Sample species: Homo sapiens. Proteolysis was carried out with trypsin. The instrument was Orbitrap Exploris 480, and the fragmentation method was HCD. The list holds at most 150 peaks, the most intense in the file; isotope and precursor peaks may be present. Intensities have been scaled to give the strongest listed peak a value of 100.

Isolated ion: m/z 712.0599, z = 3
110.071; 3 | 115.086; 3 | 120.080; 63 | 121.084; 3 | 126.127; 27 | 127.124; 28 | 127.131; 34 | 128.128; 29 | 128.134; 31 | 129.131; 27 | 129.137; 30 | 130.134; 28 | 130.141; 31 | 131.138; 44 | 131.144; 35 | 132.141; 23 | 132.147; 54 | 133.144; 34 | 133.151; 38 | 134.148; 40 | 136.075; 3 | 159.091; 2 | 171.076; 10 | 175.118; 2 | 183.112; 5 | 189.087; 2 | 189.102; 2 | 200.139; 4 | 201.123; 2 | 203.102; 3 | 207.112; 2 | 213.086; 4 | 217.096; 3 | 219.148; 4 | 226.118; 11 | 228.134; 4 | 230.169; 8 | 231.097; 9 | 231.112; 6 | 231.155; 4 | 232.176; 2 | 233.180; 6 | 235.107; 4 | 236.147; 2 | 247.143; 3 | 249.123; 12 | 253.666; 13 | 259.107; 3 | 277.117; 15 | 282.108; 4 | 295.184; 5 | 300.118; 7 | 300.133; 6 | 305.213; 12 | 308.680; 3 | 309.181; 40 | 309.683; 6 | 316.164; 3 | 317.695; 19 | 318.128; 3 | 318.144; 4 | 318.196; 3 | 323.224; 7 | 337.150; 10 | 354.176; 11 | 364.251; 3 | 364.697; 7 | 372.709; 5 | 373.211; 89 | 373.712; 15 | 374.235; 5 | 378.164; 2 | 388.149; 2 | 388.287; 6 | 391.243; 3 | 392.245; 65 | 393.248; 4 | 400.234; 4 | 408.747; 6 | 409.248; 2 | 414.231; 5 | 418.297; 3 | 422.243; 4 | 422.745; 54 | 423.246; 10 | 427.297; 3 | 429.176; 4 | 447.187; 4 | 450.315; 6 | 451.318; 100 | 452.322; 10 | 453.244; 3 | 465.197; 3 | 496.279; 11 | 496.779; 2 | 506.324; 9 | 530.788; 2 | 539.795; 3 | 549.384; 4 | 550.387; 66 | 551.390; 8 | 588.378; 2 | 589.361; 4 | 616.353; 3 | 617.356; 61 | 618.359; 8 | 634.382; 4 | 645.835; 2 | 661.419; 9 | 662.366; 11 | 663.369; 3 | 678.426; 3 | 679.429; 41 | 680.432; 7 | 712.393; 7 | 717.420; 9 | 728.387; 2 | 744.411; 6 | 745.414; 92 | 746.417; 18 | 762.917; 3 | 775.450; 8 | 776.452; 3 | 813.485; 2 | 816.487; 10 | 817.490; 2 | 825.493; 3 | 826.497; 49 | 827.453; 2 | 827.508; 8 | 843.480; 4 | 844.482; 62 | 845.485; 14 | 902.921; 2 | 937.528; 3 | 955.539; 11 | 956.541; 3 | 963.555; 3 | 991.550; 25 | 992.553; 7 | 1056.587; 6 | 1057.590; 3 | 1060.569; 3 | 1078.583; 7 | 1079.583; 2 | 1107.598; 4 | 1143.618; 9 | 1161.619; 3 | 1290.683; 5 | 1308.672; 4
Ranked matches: {"(+304.21)-SPQQVFSTEFEVK(+304.21)": "very high, 99%"}
Formula: C85[13C]14H154N18[15N]4O29
Theoretical neutral mass: 2133.1603 Da
Error: -1.1 ppm
Intensity explained: 74%
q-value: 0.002
Protein: Complement C3 (C3, P01024)
Protein positions: 213-225
Taxon: Homo sapiens
Specificity: one end was not made by the enzyme
Residues the ladder does not order: P2-Q3
Identified fragments:
120.080 imm F
121.084 imm F M+1
126.127 tag reporter
127.124 tag reporter
127.131 tag reporter
128.128 tag reporter
128.134 tag reporter
129.131 tag reporter
129.137 tag reporter
130.134 tag reporter
130.141 tag reporter
131.138 tag reporter
131.144 tag reporter
132.141 tag reporter
132.147 tag reporter
133.144 tag reporter
133.151 tag reporter
134.148 tag reporter
171.076 internal ST-H2O
189.087 internal ST
200.139 internal QV-CO
203.102 internal TE-CO
207.112 internal FS-CO
213.086 internal TE-H2O
217.096 internal FS-H2O
219.148 internal VF-CO
226.118 internal PQ
228.134 internal QV
231.097 internal TE
235.107 internal FS
247.143 internal VF
249.123 internal EF-CO
259.107 internal EF-H2O
277.117 internal EF
300.118 internal STE-H2O
305.213 intact tag
318.128 internal STE
354.176 internal PQQ
364.251 a1
378.164 internal TEF
392.245 b1
393.248 b1 M+1
451.318 y1
452.322 y1 M+1
453.244 internal PQQV
465.197 internal FSTE
550.387 y2
551.390 y2 M+1
589.361 a3
617.356 b3
618.359 b3 M+1
661.419 y3-H2O
679.429 y3
680.432 y3 M+1
717.420 a4
728.387 b4-NH3
745.414 b4
746.417 b4 M+1
816.487 a5
817.490 a5 M+1
826.497 y4
827.453 b5-NH3
827.508 y4 M+1
844.482 b5
845.485 b5 M+1
937.528 y5-H2O
955.539 y5
956.541 y5 M+1
963.555 a6
991.550 b6
992.553 b6 M+1
1056.587 y6
1057.590 y6 M+1
1060.569 b7-H2O
1078.583 b7
1079.583 b7 M+1
1143.618 y7
1161.619 b8-H2O
1290.683 y8
1308.672 b9